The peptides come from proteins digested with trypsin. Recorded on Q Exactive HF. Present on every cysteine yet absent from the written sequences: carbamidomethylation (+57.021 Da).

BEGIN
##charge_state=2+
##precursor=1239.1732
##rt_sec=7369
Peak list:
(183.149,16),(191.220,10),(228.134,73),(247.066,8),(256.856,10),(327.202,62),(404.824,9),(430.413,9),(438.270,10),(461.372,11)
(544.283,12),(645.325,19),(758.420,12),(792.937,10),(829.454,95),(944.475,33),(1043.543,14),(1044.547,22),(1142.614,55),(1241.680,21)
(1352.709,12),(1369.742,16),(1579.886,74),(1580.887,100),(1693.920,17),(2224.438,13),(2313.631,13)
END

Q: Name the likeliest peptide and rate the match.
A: INVLTDQNPIQVVVDAITNTGPR, probability 99%

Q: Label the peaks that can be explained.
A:
1580.887 y15 isotope
829.454 y8
1579.886 y15
228.134 b2
327.202 b3
1142.614 y11
944.475 y9
1241.680 y12
645.325 y6
1693.920 y16
1369.742 y13
1043.543 y10
758.420 y7
1352.709 y13-NH3
544.283 y5
438.270 int. PIQV

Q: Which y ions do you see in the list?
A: y5, y6, y7, y8, y9, y10, y11, y12, y13, y15 and y16.

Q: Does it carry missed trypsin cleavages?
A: Zero.

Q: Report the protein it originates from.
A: Small ribosomal subunit protein uS7 (RPS5, P26783), residues 121 to 143.